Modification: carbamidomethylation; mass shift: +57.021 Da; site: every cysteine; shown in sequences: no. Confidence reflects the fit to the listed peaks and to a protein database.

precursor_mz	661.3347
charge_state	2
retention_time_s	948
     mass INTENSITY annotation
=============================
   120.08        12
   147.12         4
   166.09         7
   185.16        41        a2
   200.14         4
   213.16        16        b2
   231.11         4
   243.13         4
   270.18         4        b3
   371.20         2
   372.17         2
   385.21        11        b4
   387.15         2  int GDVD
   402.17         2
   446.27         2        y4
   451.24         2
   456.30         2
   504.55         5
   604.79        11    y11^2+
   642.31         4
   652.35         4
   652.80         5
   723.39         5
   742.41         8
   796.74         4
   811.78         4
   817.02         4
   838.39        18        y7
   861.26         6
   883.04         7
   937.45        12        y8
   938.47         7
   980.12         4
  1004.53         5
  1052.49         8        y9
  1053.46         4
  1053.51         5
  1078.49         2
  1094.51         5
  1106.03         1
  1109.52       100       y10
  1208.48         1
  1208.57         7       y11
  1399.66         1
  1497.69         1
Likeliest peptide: LVGDVDYNEVAK
Est. probability: 99%
Modified residues: none
Monoisotopic mass: 1320.6561 Da
Neutral mass: 1320.655 Da
Order not shown by the fragments: D6-N8, E9-K12

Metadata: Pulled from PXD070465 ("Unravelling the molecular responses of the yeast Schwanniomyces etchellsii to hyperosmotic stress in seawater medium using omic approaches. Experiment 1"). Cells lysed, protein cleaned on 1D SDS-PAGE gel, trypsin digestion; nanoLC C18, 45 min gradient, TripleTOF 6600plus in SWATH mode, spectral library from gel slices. Recorded for this sample: organism: Schwanniomyces etchellsii; strain: CECT 11406; material: yeast cells. Digestion protease: trypsin. The spectra were recorded on TripleTOF 6600+.